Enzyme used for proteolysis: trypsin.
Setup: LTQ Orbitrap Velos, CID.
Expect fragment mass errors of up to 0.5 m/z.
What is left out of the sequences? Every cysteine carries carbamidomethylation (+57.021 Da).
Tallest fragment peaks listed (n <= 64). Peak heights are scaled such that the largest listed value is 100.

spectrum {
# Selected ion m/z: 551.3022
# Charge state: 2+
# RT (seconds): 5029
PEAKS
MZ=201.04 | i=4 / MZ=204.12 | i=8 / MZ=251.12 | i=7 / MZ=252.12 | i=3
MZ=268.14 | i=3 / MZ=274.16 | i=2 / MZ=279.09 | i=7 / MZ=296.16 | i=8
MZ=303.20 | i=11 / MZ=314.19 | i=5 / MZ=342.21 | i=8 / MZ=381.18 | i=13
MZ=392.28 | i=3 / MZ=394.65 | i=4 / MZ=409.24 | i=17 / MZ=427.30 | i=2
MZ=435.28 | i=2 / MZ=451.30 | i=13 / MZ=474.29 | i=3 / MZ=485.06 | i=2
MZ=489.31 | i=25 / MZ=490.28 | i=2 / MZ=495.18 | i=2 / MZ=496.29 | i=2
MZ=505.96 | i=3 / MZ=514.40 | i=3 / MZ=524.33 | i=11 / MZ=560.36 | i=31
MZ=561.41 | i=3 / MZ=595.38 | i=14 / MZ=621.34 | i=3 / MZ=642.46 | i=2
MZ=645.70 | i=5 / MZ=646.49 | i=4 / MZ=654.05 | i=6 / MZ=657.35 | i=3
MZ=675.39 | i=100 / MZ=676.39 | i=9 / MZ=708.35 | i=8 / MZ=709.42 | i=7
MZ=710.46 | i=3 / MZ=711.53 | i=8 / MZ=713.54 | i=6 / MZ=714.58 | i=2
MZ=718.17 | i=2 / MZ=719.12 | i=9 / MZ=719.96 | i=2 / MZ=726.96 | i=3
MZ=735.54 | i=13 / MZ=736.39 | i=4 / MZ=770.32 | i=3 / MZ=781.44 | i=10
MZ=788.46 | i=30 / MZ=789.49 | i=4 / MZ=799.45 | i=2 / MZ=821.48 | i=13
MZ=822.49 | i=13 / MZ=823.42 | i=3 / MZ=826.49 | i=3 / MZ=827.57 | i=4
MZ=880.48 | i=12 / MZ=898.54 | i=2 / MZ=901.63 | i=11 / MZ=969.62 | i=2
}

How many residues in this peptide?
10 residues in total.

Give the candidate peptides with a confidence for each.
EALLDAWVGK - 0.99

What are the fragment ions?
mz,ion
204.12,y2
303.20,y3
489.31,y4
560.36,y5
675.39,y6
788.46,y7
901.63,y8
451.30,y8(2+)
201.04,b2
314.19,b3
427.30,b4
799.45,b7
898.54,b8
657.35,y6-H2O
296.16,b3-H2O
409.24,b4-H2O
524.33,b5-H2O
595.38,b6-H2O
781.44,b7-H2O
880.48,b8-H2O
490.28,y4 isotope
561.41,y5 isotope
676.39,y6 isotope
789.49,y7 isotope

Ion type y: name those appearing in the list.
y2, y3, y4, y5, y6, y7 and y8.

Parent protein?
P146 adhesin like-protein, p97 paralog (p146, Q5ZZM3, Mesomycoplasma hyopneumoniae), residues 757 to 766.